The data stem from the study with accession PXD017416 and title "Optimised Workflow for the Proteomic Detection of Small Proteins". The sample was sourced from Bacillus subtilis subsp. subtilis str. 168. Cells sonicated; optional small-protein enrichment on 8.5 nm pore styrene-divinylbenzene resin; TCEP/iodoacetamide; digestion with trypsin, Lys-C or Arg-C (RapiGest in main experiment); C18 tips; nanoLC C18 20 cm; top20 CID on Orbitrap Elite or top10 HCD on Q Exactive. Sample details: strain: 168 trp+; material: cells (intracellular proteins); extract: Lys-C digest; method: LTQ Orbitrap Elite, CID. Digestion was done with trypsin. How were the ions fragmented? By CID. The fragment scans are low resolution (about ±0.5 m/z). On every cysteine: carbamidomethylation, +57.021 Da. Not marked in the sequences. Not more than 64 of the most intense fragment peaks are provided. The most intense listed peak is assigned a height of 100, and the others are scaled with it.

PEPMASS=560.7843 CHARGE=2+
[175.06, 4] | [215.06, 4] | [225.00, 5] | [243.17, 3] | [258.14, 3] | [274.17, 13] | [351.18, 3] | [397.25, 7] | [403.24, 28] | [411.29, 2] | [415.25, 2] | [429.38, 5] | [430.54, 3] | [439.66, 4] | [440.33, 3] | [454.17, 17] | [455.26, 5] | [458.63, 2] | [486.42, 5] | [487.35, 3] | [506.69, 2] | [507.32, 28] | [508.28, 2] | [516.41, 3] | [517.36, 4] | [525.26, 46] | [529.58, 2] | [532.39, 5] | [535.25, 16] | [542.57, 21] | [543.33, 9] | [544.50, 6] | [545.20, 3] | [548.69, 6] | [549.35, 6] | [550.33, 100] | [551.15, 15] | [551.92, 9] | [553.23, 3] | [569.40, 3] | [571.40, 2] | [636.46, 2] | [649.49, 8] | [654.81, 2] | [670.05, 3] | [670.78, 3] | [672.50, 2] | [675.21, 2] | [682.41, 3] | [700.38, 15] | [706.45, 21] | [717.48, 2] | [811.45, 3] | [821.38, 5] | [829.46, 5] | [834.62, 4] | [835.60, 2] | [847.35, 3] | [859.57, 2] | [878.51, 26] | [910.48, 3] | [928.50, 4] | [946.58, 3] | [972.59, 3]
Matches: {"ELGDGVFEVR": "99%"}
Monoisotopic mass: 1119.5560 Da
Mass error: -1.8 ppm
Backbone bonds with an ion: 8 of 9
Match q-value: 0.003
Taxon: Bacillus subtilis
Peptide ends: one end was not made by the enzyme
Order not shown by the fragments: E1-L2
Peaks accounted for: {"y1": 175.06, "b2": 243.17, "y2": 274.17, "b4-H2O": 397.25, "y3": 403.24, "y7^2+": 411.29, "b4": 415.25, "b5-H2O": 454.17, "b5-H2O isotope": 455.26, "y4-H2O": 532.39, "y4": 550.33, "y4 isotope": 551.15, "b6-H2O": 553.23, "b6": 571.40, "y5": 649.49, "b7-H2O": 700.38, "y6": 706.45, "y7": 821.38, "b8-H2O": 829.46, "b8": 847.35, "y8": 878.51, "b9-H2O": 928.50, "b9": 946.58}